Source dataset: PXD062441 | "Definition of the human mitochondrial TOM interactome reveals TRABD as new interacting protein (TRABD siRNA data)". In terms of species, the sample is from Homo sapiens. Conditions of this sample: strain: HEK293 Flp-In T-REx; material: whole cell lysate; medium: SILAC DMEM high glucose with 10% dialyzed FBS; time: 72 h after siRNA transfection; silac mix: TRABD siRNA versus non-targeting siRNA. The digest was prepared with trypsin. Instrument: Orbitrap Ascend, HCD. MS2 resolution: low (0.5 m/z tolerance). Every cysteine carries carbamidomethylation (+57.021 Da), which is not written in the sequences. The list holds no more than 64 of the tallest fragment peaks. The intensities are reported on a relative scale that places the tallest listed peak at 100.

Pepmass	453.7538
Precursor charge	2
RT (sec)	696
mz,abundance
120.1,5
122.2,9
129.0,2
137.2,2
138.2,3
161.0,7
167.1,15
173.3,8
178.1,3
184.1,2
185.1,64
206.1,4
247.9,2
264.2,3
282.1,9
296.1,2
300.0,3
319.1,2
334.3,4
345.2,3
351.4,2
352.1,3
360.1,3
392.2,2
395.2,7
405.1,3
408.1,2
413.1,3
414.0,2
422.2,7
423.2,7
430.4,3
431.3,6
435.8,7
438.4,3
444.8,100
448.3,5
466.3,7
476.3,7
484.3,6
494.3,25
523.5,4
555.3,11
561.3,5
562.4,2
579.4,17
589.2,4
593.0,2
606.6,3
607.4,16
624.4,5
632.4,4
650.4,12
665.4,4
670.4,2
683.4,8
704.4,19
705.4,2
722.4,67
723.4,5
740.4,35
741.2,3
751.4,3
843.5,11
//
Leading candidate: R[+10.0083]GQAALDR[+10.0083] (0.99)
Formula: C23[13C]12H63N7[15N]8O12; Monoisotopic mass: 905.4946 Da; Explained intensity: 69%; Backbone bonds with an ion: 7 of 7; Source protein: Large ribosomal subunit protein uL13 (RPL13A, P40429); Residues: 94-101; Organism: Homo sapiens
Peak identities:
444.8	precursor-H2O++
722.4	b7
185.1	y1
740.4	y7
494.3	b5
704.4	b7-H2O
579.4	a6
607.4	b6
167.1	y1-H2O
555.3	y5
282.1	y2-H2O
683.4	y6
476.3	b5-H2O
423.2	b4
484.3	y4
206.1	b2-H2O
665.4	y6-H2O
334.3	b3-H2O
741.2	y7 iso1